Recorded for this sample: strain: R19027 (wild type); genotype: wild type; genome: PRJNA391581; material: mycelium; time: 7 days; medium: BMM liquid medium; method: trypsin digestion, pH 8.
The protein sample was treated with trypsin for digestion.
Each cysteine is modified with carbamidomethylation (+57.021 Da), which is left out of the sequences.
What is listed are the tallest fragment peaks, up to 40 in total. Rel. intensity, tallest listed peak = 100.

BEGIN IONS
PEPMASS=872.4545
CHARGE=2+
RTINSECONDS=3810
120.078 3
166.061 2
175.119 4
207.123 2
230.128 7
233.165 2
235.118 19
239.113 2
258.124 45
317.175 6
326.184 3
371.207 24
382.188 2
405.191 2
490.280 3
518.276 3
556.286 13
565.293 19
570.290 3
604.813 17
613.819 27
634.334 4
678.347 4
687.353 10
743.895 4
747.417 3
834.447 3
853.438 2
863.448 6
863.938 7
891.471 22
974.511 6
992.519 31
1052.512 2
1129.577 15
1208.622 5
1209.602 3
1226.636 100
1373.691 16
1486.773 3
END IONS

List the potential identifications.
WAIFPHTGSLGAMTVR [confident]

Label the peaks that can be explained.
120.078 is immonium F, 175.119 is y1+, 207.123 is internal PH-CO, 230.128 is a2+, 235.118 is internal PH, 239.113 is internal HT, 258.124 is b2+, 371.207 is b3+, 382.188 is internal FPH, 490.280 is a4+, 518.276 is b4+, 556.286 is y11-H2O++, 565.293 is y11++, 604.813 is y12-H2O++, 613.819 is y12++, 634.334 is y6+, 678.347 is y13-H2O++, 687.353 is y13++, 743.895 is y14++, 747.417 is y7+, 834.447 is y8+, 853.438 is b7+, 863.448 is precursor-H2O++, 863.938 is precursor-NH3++, 891.471 is y9+, 974.511 is y10-H2O+, 992.519 is y10+, 1129.577 is y11+, 1208.622 is y12-H2O+, 1209.602 is y12-NH3+, 1226.636 is y12+, 1373.691 is y13+, 1486.773 is y14+

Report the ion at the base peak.
m/z 1226.636, ion y12+, the last 12 residues (PHTGSLGAMTVR), charge 1+.

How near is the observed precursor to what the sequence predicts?
The expected m/z is 872.4536, making the error +1.0 ppm.